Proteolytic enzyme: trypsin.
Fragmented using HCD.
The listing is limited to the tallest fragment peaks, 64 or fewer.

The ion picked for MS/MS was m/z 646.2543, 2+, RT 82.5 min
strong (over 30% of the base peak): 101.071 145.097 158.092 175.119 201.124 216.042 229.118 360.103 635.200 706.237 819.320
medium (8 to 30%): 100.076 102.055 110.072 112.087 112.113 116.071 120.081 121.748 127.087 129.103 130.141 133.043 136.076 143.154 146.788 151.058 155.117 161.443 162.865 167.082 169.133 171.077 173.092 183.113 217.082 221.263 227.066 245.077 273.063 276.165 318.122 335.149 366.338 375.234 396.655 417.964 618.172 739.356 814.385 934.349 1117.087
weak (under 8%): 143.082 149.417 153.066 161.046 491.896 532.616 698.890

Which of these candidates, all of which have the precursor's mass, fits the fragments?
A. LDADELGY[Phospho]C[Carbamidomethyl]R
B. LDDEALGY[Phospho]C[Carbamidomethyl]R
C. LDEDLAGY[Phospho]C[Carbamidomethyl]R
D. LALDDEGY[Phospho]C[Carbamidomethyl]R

C, i.e. LDEDLAGY[Phospho]C[Carbamidomethyl]R. Compare the matched b and y ions: 4 for A, 5 for B, 7 for C and 3 for D.

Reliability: 99%
Peak labels: 102.055 imm E; 112.087 imm R-NH3; 133.043 imm C(cam); 136.076 imm Y; 158.092 y1-NH3; 175.119 y1; 201.124 a2; 216.042 imm Y(ph); 229.118 b2; 318.122 y2-NH3; 335.149 y2; 360.103 internal DED; 618.172 y4-NH3; 635.200 y4; 706.237 y5; 819.320 y6; 934.349 y7